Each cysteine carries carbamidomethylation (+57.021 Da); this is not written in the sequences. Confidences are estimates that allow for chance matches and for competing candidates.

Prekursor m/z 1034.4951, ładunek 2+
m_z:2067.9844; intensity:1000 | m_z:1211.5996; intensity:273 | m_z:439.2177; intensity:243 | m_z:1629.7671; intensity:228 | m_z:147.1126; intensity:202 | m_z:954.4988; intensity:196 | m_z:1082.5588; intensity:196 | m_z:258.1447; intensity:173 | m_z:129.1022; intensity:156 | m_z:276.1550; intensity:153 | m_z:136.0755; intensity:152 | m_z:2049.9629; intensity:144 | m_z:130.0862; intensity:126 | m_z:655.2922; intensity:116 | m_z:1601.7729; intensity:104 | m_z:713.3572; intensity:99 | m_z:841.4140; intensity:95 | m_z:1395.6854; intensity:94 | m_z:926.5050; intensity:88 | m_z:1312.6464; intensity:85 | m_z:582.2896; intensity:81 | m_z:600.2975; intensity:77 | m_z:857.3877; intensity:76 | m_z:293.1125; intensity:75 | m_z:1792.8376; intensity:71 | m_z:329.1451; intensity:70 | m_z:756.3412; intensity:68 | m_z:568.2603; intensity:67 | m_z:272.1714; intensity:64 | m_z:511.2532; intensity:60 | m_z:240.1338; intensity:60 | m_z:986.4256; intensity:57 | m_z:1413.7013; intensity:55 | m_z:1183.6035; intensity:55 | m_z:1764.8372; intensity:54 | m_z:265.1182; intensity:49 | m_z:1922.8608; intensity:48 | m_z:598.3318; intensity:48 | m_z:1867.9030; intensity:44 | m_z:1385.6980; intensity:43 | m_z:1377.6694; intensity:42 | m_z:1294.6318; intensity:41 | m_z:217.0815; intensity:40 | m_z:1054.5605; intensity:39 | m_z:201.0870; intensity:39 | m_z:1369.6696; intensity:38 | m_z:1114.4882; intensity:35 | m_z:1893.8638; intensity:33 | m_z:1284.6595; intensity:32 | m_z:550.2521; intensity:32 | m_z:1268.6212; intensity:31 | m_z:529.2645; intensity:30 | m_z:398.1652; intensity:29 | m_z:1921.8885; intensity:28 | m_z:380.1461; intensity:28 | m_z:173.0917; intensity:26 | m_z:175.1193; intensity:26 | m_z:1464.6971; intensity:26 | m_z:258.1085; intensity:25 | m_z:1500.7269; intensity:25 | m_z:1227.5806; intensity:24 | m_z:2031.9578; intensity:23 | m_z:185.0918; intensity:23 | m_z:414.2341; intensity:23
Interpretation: AEQIRDQIQETTSEYEK
Est. probability: 99%
Modifications: none
Molecular formula: C86H138N24O35
Precursor mass error: +0.0 ppm
Bonds covered: 14 of 16
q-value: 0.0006
Protein: Heat shock protein 60 (Hsp60, A0A2H1WYZ7)
Position in protein: 369-385
Organism: Spodoptera frugiperda
Precursor neutral mass: 2066.976 Da
Order not fixed by the main ion series: A1-E2, I4-R5
Fragment matches:
m_z:2067.9844; intensity:1000; label:precursor | m_z:1211.5996; intensity:273; label:b10 | m_z:439.2177; intensity:243; label:y3 | m_z:1629.7671; intensity:228; label:b14 | m_z:147.1126; intensity:202; label:y1 | m_z:954.4988; intensity:196; label:b8 | m_z:1082.5588; intensity:196; label:b9 | m_z:258.1447; intensity:173; label:y2-H2O | m_z:129.1022; intensity:156; label:y1-H2O | m_z:276.1550; intensity:153; label:y2 | m_z:136.0755; intensity:152; label:immonium Y | m_z:2049.9629; intensity:144; label:? | m_z:130.0862; intensity:126; label:y1-NH3 | m_z:655.2922; intensity:116; label:y5 | m_z:1601.7729; intensity:104; label:a14 | m_z:713.3572; intensity:99; label:b6 | m_z:841.4140; intensity:95; label:b7 | m_z:1395.6854; intensity:94; label:b12-H2O | m_z:926.5050; intensity:88; label:a8 | m_z:1312.6464; intensity:85; label:b11 | m_z:582.2896; intensity:81; label:? | m_z:600.2975; intensity:77; label:? | m_z:857.3877; intensity:76; label:y7 | m_z:293.1125; intensity:75; label:int(EY) | m_z:1792.8376; intensity:71; label:b15 | m_z:329.1451; intensity:70; label:b3 | m_z:756.3412; intensity:68; label:y6 | m_z:568.2603; intensity:67; label:y4 | m_z:272.1714; intensity:64; label:? | m_z:511.2532; intensity:60; label:? | m_z:240.1338; intensity:60; label:? | m_z:986.4256; intensity:57; label:y8 | m_z:1413.7013; intensity:55; label:b12 | m_z:1183.6035; intensity:55; label:a10 | m_z:1764.8372; intensity:54; label:a15 | m_z:265.1182; intensity:49; label:int(EY-CO) | m_z:1922.8608; intensity:48; label:? | m_z:598.3318; intensity:48; label:b5 | m_z:1867.9030; intensity:44; label:y15 | m_z:1385.6980; intensity:43; label:a12 | m_z:1377.6694; intensity:42; label:? | m_z:1294.6318; intensity:41; label:b11-H2O | m_z:217.0815; intensity:40; label:int(SE) | m_z:1054.5605; intensity:39; label:a9 | m_z:201.0870; intensity:39; label:b2 | m_z:1369.6696; intensity:38; label:? | m_z:1114.4882; intensity:35; label:y9 | m_z:1893.8638; intensity:33; label:? | m_z:1284.6595; intensity:32; label:a11 | m_z:550.2521; intensity:32; label:y4-H2O | m_z:1268.6212; intensity:31; label:? | m_z:529.2645; intensity:30; label:? | m_z:398.1652; intensity:29; label:? | m_z:1921.8885; intensity:28; label:b16 | m_z:380.1461; intensity:28; label:int(SEY) | m_z:173.0917; intensity:26; label:a2 | m_z:175.1193; intensity:26; label:? | m_z:1464.6971; intensity:26; label:? | m_z:258.1085; intensity:25; label:int(EQ) | m_z:1500.7269; intensity:25; label:b13 | m_z:1227.5806; intensity:24; label:y10 | m_z:2031.9578; intensity:23; label:? | m_z:185.0918; intensity:23; label:? | m_z:414.2341; intensity:23; label:?

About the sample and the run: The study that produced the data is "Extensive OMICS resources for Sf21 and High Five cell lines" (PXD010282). Species listed for the study: Spodoptera frugiperda and Trichoplusia ni. Sample conditions: strain: Sf21; material: cells; extract: tryptic peptides, high pH reversed-phase prefractionated; method: MaxQuant Andromeda peak list, HCD FTMS. Proteins were subjected to digestion with trypsin. Charge deconvolution was applied to those fragments whose charge was readable.